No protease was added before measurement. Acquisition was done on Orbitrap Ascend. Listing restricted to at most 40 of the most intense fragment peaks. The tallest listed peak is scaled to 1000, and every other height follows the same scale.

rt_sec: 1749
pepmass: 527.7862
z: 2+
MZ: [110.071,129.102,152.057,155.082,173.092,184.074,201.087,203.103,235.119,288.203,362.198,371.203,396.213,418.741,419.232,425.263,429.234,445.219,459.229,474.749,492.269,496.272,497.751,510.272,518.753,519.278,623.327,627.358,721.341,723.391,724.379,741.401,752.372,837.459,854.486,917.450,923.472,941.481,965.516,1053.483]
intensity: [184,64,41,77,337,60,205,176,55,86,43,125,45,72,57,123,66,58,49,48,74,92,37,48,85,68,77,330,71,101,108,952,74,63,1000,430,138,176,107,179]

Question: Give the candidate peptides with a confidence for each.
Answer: AEINTTHRI, very high, 99%

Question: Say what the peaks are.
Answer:
110.071,H immonium
173.092,a2
201.087,b2
203.103,TT internal
288.203,y2
362.198,y6-H2O(2+)
371.203,y6(2+)
418.741,y7-H2O(2+)
419.232,y7-NH3(2+)
425.263,y3
492.269,y8(2+)
519.278,p-NH3(2+)
627.358,y5
723.391,y6-H2O
724.379,y6-NH3
741.401,y6
837.459,y7-NH3
854.486,y7
923.472,b8
965.516,y8-H2O

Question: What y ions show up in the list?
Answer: y2, y3, y5, y6, y7 and y8.

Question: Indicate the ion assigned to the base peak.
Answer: What appears at m/z 854.486 is y7, namely the last 7 residues (INTTHRI), charge 1+.